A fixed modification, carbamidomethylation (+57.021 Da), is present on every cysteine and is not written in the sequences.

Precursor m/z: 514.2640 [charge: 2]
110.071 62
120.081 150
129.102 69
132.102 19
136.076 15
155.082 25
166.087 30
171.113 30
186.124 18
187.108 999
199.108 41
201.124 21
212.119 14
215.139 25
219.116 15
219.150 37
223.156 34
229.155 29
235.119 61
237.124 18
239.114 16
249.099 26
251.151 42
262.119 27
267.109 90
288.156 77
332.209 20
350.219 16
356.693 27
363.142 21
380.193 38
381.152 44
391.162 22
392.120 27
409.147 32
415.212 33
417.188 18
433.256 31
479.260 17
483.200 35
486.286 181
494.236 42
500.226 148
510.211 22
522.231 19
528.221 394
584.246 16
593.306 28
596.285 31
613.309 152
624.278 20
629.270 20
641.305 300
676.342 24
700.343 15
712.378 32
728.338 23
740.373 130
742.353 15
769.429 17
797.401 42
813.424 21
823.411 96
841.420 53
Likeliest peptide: FNEHIVTPA, 99%
Calculated mass: 1026.5134 Da
Matched intensity: 76%
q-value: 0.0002
Organism: Caenorhabditis elegans
Neutral mass: 1026.513 Da
Termini: one end was not made by the enzyme
Order not shown by the fragments: F1-N2, P8-A9
Peak labels: 187.108 (y2); 288.156 (y3); 262.119 (b2); 391.162 (b3); 528.221 (b4); 641.305 (b5); 740.373 (b6); 841.420 (b7); 510.211 (b4-H2O); 624.278 (b5-NH3); 823.411 (b7-H2O); 500.226 (a4); 613.309 (a5); 712.378 (a6); 813.424 (a7); 171.113 (TP-CO internal); 199.108 (TP internal); 201.124 (VT internal); 223.156 (HI-CO internal); 239.114 (EH-CO internal); 249.099 (EH-H2O internal); 251.151 (HI internal); 267.109 (EH internal); 350.219 (HIV internal); 363.142 (NEH-H2O internal); 380.193 (EHI internal); 381.152 (NEH internal); 479.260 (EHIV internal); 494.236 (NEHI internal); 110.071 (immonium H); 120.081 (immonium F)

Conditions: This one is from Caenorhabditis elegans. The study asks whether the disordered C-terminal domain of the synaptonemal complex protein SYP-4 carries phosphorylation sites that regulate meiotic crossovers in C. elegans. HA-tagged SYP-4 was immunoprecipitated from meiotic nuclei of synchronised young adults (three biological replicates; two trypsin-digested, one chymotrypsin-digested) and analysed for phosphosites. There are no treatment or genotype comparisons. The sample: strain: syp-4::ha(ie29); gfp::cosa-1(meIs8); genotype: HA-tagged SYP-4, GFP-tagged COSA-1; material: meiotic nuclei from germline; time: young adult (48 hours after L1); medium: peptone-enriched nematode growth medium with E. coli OP50; treatment: bait: anti-HA antibody (SYP-4::HA); extract: anti-HA immunoprecipitation, in-gel digestion. The digestion used chymotrypsin.